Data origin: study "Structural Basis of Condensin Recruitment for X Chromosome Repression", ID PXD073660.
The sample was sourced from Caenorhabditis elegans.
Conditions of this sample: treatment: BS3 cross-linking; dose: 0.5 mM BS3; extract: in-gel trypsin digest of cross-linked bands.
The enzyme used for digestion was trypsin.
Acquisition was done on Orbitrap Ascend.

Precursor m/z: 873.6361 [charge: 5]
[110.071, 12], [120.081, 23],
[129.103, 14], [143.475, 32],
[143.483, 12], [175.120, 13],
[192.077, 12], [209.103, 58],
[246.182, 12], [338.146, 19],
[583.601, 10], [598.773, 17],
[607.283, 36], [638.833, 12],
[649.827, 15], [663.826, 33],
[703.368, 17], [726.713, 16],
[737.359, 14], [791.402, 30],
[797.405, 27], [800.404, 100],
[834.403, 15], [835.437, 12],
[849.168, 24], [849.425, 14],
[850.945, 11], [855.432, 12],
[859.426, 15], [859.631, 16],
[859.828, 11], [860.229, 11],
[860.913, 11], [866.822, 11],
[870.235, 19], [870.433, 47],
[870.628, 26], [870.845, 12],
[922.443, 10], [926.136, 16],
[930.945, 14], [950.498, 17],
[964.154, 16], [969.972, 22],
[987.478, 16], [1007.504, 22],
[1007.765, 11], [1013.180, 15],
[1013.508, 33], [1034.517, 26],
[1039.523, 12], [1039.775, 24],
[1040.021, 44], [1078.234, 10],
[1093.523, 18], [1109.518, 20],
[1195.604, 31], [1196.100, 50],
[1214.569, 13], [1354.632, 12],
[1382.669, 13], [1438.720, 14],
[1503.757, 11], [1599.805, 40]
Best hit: AHESVNKDFGQIFNC[Carbamidomethyl]LLPDAHASLVPPEGK[Carboxymethyl]TVC[Carbamidomethyl]EGLEVK
Probability: 0.35
Not ruled out: none of these [0.65]
Precursor neutral mass: 4363.144 Da
Peak identities: y2 (246.182), y7 (834.403), y9 (1034.517), y13 (1503.757), y17²⁺ (950.498), y19³⁺ (703.368), y22²⁺ (1196.100), y23³⁺ (835.437), y27³⁺ (1013.508), y38⁵⁺ (859.426), b2 (209.103), b3 (338.146), b11²⁺ (607.283), b12²⁺ (663.826), b13²⁺ (737.359), b16²⁺ (930.945), b17²⁺ (987.478), b19²⁺ (1093.523), b25²⁺ (1382.669), y1-H2O (129.103), b11-NH3²⁺ (598.773), b16-NH3²⁺ (922.443), prec-NH3⁵⁺ (870.235), imm H (110.071), imm F (120.081), y38⁵⁺ iso1 (859.631), y38⁵⁺ iso2 (859.828), prec-NH3⁵⁺ iso1 (870.433), prec-NH3⁵⁺ iso2 (870.628)